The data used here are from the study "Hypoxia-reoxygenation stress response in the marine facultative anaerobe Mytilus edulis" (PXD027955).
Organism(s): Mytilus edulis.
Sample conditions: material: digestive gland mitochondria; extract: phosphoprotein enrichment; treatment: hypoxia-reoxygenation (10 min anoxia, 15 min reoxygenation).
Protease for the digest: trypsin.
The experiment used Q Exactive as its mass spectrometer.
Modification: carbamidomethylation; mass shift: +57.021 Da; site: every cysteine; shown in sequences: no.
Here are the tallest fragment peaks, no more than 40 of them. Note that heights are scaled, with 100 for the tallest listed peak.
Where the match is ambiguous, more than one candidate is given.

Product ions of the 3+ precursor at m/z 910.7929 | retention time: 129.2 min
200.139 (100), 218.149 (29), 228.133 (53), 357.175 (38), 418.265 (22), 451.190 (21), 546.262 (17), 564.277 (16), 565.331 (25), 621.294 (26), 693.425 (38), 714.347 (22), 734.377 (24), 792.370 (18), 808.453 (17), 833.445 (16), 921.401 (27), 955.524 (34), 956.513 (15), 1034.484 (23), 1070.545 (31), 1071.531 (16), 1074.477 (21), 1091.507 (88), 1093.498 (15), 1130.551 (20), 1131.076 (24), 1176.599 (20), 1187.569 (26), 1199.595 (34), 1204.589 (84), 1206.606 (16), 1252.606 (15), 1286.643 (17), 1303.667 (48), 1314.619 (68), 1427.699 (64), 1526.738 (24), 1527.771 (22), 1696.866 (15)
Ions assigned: 218.149 y2 | 418.265 y4 | 565.331 y5 | 693.425 y6 | 808.453 y7 | 955.524 y8 | 1070.545 y9 | 1199.595 y10 | 1314.619 y11 | 1427.699 y12 | 714.347 y12^2 | 1696.866 y15 | 228.133 b2 | 357.175 b3 | 921.401 b8 | 1034.484 b9 | 1091.507 b10 | 546.262 b10^2 | 1204.589 b11 | 1303.667 b12 | 1074.477 b10-17 | 1187.569 b11-17 | 1286.643 b12-17 | 200.139 a2 | 1176.599 a11 | 451.190 int PSHE | 564.277 int PSHEL | 621.294 int PSHELG
First choice: NLENPSHELGLVLDEDFDKFTVAK
Conf.: 99%
PTMs: none
Formula: C122H188N30O41
Cleavages seen: 16 of 23
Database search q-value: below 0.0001
Order taken from the database: N1-L2, N4-E8, T21-V22, A23-K24